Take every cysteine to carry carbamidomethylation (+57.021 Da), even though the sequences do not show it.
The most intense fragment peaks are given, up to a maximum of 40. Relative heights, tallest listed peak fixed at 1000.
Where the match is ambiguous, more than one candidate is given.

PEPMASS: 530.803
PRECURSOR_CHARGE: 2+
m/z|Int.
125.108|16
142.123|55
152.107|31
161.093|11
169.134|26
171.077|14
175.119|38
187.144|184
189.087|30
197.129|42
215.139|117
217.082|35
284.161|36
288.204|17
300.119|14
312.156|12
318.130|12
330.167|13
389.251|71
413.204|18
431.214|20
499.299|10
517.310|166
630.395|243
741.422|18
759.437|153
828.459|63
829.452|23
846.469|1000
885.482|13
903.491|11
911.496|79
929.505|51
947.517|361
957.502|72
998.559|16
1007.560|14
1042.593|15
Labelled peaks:
- 175.119: y1
- 288.204: y2
- 389.251: y3
- 517.310: y4
- 630.395: y5
- 759.437: y6
- 846.469: y7
- 947.517: y8
- 215.139: b2
- 431.214: b4
- 499.299: y4-H2O
- 741.422: y6-H2O
- 828.459: y7-H2O
- 929.505: y8-H2O
- 197.129: b2-H2O
- 284.161: b3-H2O
- 413.204: b4-H2O
- 187.144: a2
- 161.093: TS-CO internal
- 171.077: TS-H2O internal
- 189.087: TS internal
- 217.082: SE internal
- 300.119: TSE-H2O internal
- 312.156: SEL-H2O internal
- 318.130: TSE internal
- 330.167: SEL internal
Peptide matches:
  LTSELQTIR, high, 99%
Modified residues: none
Molecular formula: C45H81N13O16
Monoisotopic mass: 1059.5924 Da
Intensity explained: 88%
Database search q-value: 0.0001
Protein match: Nucleoprotein TPR (LOC113495827, A0A7E5VQQ7)
Location: 213-221
Protein's organism: Trichoplusia ni

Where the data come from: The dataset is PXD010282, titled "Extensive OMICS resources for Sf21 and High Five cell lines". Species in the dataset: Spodoptera frugiperda and Trichoplusia ni. Conditions of this sample: strain: High Five; material: cells; extract: tryptic peptides, high pH reversed-phase prefractionated; method: MaxQuant Andromeda peak list, HCD FTMS. Protease: trypsin. Note that fragments of known charge are reported as if singly charged.